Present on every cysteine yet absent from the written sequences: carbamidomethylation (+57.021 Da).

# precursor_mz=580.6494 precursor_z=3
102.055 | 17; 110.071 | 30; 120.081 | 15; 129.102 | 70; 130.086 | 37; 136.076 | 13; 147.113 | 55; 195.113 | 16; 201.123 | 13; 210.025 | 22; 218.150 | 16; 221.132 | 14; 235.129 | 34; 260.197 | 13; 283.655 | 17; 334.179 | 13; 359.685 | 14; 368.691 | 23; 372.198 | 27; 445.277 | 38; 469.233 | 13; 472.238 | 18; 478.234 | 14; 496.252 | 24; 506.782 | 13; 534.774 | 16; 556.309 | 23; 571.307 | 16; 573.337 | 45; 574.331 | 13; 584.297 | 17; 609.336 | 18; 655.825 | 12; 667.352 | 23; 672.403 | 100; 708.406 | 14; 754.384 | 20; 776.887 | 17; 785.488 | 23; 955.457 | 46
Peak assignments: 129.102 (y1-H2O), 130.086 (y1-NH3), 147.113 (y1), 195.113 (int PP), 235.129 (b5++), 260.197 (y2), 283.655 (b6++), 334.179 (b7++), 368.691 (b8-H2O++), 372.198 (b4), 445.277 (y4), 478.234 (b10++), 534.774 (b11++), 556.309 (y5-NH3), 573.337 (y5), 667.352 (b7), 672.403 (y6), 754.384 (b8), 785.488 (y7), 955.457 (b10)
Ranking:
- ARGSPPTSSNIVQGQIK: secure
PTMs: none
Chemical formula: C73H126N24O25
Cleavages seen: 11 of 16
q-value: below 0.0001
Protein: WD repeat-containing protein 7 (WDR7, Q9Y4E6)
Species: Homo sapiens

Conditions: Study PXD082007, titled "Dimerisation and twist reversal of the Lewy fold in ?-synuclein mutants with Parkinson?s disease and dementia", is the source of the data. The sample analysed here came from Homo sapiens. Conditions of this sample: material: brain; extract: sarkosyl-insoluble fraction; clinical group: Parkinson's disease; method: label-free LC-MS/MS, Q Exactive Plus. Proteolysis was carried out with trypsin. Frag. method: HCD.